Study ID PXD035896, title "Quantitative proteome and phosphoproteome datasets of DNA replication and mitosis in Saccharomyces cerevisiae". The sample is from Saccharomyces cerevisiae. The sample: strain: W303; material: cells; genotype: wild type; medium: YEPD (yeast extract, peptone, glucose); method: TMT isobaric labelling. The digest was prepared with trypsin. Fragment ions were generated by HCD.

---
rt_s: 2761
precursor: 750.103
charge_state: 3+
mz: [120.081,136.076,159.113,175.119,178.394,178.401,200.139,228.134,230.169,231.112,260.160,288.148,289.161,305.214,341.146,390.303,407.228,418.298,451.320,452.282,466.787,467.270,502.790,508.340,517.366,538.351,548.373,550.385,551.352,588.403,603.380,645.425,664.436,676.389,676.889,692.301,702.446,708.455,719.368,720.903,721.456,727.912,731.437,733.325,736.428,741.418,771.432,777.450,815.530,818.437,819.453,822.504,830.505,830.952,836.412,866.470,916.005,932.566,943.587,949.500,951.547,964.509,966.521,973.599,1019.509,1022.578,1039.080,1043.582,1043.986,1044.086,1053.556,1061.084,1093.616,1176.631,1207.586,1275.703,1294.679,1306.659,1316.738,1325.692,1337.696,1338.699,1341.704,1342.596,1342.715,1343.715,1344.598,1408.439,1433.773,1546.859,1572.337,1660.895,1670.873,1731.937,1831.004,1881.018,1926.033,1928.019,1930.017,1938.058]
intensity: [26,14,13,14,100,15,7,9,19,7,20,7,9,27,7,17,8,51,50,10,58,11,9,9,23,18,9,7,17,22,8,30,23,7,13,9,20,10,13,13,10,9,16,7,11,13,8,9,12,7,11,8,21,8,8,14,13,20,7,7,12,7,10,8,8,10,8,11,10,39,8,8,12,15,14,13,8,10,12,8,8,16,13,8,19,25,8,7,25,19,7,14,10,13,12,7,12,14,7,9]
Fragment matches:
451.320	y(1)
548.373	y(2)
645.425	y(3)
932.566	y(5)
466.787	y(5)(2+)
1176.631	y(7)
1275.703	y(8)
1433.773	y(10)
1546.859	y(11)
1660.895	y(12)
830.952	y(12)(2+)
1731.937	y(13)
866.470	y(13)(2+)
1831.004	y(14)
916.005	y(14)(2+)
418.298	b(1)
517.366	b(2)
588.403	b(3)
702.446	b(4)
815.530	b(5)
973.599	b(7)
1316.738	b(10)
390.303	a(1)
305.214	tag ion
Putative IDs: {"[TMTpro]-IVANLGTVEDMRPPK[TMTpro]": "99%"}
Bonds covered: 11 of 14
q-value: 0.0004
From protein: Diphosphoinositol polyphosphate phosphohydrolase DDP1 (DDP1, Q99321)
Residues whose order the peaks leave open: G6-T7, E9-D10, M11-R12